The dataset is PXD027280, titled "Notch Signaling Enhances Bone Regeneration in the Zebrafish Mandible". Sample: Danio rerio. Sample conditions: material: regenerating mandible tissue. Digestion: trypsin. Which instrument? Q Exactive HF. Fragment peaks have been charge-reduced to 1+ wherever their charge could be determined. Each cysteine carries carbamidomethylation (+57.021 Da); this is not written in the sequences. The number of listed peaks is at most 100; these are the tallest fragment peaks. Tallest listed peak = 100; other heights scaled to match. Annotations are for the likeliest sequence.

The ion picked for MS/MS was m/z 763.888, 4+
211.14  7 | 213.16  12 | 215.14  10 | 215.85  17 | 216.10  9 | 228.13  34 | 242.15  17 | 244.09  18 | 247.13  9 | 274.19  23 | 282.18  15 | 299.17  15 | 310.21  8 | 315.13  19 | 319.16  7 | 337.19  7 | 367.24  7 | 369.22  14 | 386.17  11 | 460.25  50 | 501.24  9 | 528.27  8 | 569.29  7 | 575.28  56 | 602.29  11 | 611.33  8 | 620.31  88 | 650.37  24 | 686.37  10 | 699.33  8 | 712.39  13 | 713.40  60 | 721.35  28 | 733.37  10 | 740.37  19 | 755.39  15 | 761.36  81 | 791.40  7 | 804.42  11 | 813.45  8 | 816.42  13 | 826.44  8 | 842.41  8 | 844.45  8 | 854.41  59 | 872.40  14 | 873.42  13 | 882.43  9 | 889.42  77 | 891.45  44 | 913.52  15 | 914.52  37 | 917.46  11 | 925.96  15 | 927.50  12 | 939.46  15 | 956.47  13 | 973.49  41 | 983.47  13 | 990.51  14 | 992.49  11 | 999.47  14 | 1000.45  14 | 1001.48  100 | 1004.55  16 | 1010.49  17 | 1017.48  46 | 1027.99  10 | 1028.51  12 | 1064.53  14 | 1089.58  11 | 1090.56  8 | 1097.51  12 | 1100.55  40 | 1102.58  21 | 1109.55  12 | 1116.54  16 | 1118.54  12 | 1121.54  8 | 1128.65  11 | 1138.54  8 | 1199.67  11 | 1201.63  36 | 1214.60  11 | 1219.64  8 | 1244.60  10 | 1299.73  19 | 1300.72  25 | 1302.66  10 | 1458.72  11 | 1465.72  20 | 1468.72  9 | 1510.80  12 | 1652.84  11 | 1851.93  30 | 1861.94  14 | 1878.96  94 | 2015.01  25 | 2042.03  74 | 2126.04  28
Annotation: 761.36 -> y6+; 889.42 -> y7+; 575.28 -> y5+; 460.25 -> y4+; 1017.48 -> y8+; 891.45 -> y15++; 1851.93 -> y16-NH3+; 2126.04 -> y19+; 721.35 -> y12-NH3++; 274.19 -> y2+; 1116.54 -> y9+; 282.18 -> b3-H2O+; 925.96 -> y16-H2O++; 1000.45 -> y8-NH3+; 999.47 -> y8-H2O+; 369.22 -> b4-H2O+; 872.40 -> y7-NH3+; 983.47 -> y17-H2O++; 1118.54 -> y20-H2O++; 927.50 -> b9+; 386.17 -> internal QAAD; 992.49 -> y17++; 1458.72 -> y12+; 1244.60 -> y10+; 1027.99 -> y18++; 686.37 -> b7+; 882.43 -> y15-H2O++; 1468.72 -> y27-NH3++
Candidate sequences: {"VSLSVAELQAADSVSHTLQVQQWDGEVR": 0.99}
Theoretical neutral mass: 3051.5261 Da | Bond coverage: 14 of 27 | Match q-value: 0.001